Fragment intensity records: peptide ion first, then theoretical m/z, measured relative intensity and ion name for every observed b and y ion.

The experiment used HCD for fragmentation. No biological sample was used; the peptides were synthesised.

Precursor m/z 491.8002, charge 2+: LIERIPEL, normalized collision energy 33
132.102(12) <y1+>
227.175(9) <b2+>
256.663(2) <b4++>
261.145(1) <y2+>
313.205(2) <b5++>
358.197(17) <y3+>
361.732(2) <b6++>
471.281(1) <y4+>
512.319(27) <b4+>
625.403(16) <b5+>
627.382(11) <y5+>
756.425(100) <y6+>
851.499(23) <b7+>
869.509(30) <y7+>

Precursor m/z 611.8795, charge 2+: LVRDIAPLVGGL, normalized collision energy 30
132.102(31) <y1+>
189.123(29) <y2+>
213.160(3) <b2+>
246.145(32) <y3+>
334.708(3) <b6++>
345.213(18) <y4+>
383.235(55) <b7++>
439.777(19) <b8++>
484.288(4) <b4+>
489.311(13) <b9++>
517.821(9) <b10++>
555.350(24) <y6+>
597.372(7) <b5+>
626.387(3) <y7+>
668.409(61) <b6+>
765.462(3) <b7+>
878.546(100) <b8+>
977.614(54) <b9+>
1034.636(17) <b10+>
1091.657(12) <b11+>

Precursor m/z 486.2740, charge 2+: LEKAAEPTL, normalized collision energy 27
132.102(60) <y1+>
233.150(34) <y2+>
243.134(46) <b2+>
321.676(3) <b6++>
330.202(99) <y3+>
370.203(67) <b7++>
371.229(6) <b3+>
420.727(45) <b8++>
442.266(12) <b4+>
459.245(10) <y4+>
513.303(25) <b5+>
601.319(1) <y6+>
642.346(100) <b6+>
729.414(49) <y7+>
739.398(9) <b7+>
840.446(51) <b8+>
858.457(21) <y8+>

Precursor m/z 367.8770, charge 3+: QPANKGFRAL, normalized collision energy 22
132.102(3) <y1+>
203.139(1) <y2+>
226.119(7) <b2+>
253.658(2) <y4++>
282.169(9) <y5++>
297.156(3) <b3+>
346.216(23) <y6++>
359.240(10) <y3+>
403.238(65) <y7++>
438.756(100) <y8++>
485.764(6) <b9++>
487.283(17) <y9++>
506.309(22) <y4+>
563.330(60) <y5+>
691.425(4) <y6+>